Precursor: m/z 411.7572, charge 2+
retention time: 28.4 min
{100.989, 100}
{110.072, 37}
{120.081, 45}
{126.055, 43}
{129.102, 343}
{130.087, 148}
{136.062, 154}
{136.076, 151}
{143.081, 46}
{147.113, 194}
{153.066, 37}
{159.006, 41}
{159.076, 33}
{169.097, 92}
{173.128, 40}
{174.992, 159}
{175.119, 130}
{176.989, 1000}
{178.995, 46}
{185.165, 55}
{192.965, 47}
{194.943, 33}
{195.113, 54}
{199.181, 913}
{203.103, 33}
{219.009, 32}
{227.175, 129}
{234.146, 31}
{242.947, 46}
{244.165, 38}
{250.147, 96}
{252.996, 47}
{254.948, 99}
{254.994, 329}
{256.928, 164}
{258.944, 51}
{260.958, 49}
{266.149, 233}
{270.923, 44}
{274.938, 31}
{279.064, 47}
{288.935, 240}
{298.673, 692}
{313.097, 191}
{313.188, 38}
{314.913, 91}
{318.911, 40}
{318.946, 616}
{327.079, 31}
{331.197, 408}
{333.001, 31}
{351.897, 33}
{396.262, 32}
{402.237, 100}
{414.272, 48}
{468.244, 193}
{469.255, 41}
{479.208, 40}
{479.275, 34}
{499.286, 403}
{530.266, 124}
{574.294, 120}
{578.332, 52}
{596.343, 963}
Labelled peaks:
m/z 147.113: y1
m/z 234.146: y2
m/z 331.197: y3
m/z 402.237: y4
m/z 499.286: y5
m/z 250.147: y5^2
m/z 596.343: y6
m/z 298.673: y6^2
m/z 227.175: b2
m/z 129.102: y1-18
m/z 130.087: y1-17
m/z 313.188: y3-18
m/z 578.332: y6-18
m/z 199.181: a2
m/z 169.097: PA internal
m/z 195.113: PP internal
m/z 266.149: PPA internal
Leading candidate: IIPPAPSK
ID confidence: 0.99
Elemental formula: C39H67N9O10
Calculated mass: 821.5011 Da
Mass error: -1.5 ppm
Intensity explained: 49%
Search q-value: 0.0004
Neutral mass: 821.500 Da

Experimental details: Organism: Drosophila melanogaster. The protease here was trypsin. How were the spectra acquired? On Q Exactive, using HCD.